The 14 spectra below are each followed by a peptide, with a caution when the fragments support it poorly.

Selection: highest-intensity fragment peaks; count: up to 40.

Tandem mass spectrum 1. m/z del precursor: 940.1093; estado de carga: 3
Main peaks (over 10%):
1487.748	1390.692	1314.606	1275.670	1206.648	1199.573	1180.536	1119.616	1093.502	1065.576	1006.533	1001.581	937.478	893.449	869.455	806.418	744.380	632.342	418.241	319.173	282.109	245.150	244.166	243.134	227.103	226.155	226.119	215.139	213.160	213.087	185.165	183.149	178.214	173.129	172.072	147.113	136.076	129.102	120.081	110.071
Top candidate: no reliable match

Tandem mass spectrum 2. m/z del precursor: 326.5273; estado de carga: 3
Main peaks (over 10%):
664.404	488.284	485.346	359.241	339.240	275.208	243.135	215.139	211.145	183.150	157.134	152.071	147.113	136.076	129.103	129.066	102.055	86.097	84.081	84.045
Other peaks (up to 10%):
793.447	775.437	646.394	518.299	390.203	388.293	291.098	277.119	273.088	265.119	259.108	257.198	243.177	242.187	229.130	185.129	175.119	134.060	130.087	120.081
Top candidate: [+42.0106]-VSTYPLKK, 0.99
Monoisotopic mass: 976.5593 Da; Precursor error: +0.8 ppm; Matched intensity: 50%
Fragment matches:
ion	m/z
Imm-K-17	84.08
Imm-L/I	86.10
y1-18	129.10
y1-17	130.09
Imm-Y	136.08
y1	147.11
y4^2	243.18
y2-18	257.20
y2	275.21
int(PLK)	339.24
y3	388.29
y4	485.35

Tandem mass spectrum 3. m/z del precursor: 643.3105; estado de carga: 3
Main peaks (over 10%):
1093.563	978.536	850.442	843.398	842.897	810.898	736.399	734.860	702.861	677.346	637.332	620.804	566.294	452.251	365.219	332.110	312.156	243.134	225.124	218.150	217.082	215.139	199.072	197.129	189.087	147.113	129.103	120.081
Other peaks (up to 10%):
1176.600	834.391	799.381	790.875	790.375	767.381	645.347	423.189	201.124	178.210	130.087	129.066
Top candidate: ELSEDLM[+15.9949]DKNVANSFAK at M+1, 0.99
Monoisotopic mass: 1925.9041 Da; Matched intensity: 91%
Fragment matches:
ion	m/z
Imm-F	120.08
y1-18	129.10
y1-17	130.09
y1	147.11
int(SE-28)	189.09
int(SE-18)	199.07
y2-17	201.12
a2	215.14
int(SE)	217.08
y2	218.15
b2-18	225.12
b2	243.13
b3-18	312.16
int(SED)	332.11
y3	365.22
y4	452.25
y5	566.29
y11^2	620.80
y6	637.33
y12-64^2	645.35
y12^2	677.35
y13-64^2	702.86
y13^2	734.86
y7	736.40
y14-64^2	767.38
y14-18^2	790.38
y14-17^2	790.88
y14^2	799.38
y15-64^2	810.90
y15-17^2	834.39
y15^2	842.90
y15^2 iso1	843.40
y8	850.44
y9	978.54
y10	1093.56
y11-64	1176.60

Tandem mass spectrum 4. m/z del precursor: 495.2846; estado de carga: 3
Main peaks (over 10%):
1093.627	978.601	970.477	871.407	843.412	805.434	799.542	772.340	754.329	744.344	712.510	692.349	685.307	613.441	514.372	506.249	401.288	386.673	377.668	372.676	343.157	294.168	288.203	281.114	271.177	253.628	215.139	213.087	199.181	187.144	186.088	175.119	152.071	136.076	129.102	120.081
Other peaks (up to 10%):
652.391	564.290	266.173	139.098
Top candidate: unidentified

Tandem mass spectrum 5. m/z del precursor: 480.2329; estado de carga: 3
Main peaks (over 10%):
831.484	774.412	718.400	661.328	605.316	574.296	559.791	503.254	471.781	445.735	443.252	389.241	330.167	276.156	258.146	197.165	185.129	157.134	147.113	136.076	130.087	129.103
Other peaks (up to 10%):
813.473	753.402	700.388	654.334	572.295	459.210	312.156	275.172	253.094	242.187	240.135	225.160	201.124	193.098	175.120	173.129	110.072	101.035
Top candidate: no confident match

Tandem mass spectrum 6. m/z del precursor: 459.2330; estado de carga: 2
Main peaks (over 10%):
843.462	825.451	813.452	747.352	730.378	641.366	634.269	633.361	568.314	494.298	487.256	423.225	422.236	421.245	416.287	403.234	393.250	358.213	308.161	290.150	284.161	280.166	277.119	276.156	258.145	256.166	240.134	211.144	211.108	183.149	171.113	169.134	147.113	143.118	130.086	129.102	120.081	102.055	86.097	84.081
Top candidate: [+42.0106]-KIDQDEK, 0.99
Monoisotopic mass: 916.4502 Da; Precursor error: +1.4 ppm; Matched intensity: 39%
Fragment matches:
ion	m/z
Imm-K-17	84.08
Imm-L/I	86.10
Imm-E	102.06
y1-18	129.10
y1-17	130.09
a1	143.12
y1	147.11
b1	171.11
y2-18	258.15
y2	276.16
y5	634.27
y6	747.35

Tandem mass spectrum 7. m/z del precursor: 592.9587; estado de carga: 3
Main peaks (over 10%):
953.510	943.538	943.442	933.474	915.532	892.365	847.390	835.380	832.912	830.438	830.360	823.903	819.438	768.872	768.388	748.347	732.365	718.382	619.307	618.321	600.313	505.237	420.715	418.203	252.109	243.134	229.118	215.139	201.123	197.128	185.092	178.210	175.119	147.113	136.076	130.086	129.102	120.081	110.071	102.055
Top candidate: unassigned

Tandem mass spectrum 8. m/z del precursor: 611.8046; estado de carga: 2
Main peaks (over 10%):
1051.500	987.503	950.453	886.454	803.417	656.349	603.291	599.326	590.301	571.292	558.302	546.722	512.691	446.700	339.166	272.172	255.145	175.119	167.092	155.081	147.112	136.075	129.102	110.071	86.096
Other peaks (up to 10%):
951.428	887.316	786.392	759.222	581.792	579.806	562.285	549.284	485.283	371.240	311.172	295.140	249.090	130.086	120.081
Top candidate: no peptide assigned

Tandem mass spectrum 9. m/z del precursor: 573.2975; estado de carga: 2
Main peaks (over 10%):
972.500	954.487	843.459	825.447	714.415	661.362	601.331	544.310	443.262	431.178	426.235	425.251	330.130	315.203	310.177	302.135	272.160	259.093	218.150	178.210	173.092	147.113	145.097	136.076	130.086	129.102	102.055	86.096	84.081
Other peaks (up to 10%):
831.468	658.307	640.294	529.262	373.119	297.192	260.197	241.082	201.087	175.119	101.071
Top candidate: none found

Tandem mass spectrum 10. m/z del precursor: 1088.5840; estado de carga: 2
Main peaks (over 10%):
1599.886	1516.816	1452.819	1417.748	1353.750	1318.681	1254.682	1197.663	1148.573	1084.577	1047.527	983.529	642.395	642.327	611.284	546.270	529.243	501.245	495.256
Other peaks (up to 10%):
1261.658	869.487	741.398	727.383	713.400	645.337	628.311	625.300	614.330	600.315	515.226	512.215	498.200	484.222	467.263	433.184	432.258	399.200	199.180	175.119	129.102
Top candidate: not identified

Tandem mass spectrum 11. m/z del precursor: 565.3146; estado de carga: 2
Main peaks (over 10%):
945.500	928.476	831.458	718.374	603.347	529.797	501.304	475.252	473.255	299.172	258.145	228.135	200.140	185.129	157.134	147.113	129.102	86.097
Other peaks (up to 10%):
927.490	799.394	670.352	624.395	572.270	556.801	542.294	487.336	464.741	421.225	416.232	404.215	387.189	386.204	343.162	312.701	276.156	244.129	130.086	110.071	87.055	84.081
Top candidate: unidentified

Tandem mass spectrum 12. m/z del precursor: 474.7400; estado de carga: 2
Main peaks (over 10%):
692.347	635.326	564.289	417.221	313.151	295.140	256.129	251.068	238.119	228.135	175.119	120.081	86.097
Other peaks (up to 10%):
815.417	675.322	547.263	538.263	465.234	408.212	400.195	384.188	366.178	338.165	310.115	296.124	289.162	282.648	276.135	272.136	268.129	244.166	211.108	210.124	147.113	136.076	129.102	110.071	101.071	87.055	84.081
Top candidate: none found

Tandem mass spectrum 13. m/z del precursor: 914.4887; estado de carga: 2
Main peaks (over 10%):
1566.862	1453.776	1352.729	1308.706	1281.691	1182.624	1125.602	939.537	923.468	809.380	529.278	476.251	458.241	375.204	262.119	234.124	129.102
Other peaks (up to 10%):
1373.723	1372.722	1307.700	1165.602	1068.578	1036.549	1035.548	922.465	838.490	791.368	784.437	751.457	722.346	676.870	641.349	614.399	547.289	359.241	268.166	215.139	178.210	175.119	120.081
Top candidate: unidentified

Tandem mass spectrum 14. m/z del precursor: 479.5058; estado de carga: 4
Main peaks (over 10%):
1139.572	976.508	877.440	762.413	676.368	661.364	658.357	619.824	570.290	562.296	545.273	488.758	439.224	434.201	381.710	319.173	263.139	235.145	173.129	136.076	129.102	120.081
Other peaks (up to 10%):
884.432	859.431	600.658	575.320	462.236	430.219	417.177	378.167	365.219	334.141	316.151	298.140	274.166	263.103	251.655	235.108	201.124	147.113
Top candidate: no peptide assigned

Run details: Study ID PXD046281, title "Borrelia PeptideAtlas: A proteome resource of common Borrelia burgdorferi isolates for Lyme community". The material is from Borreliella burgdorferi.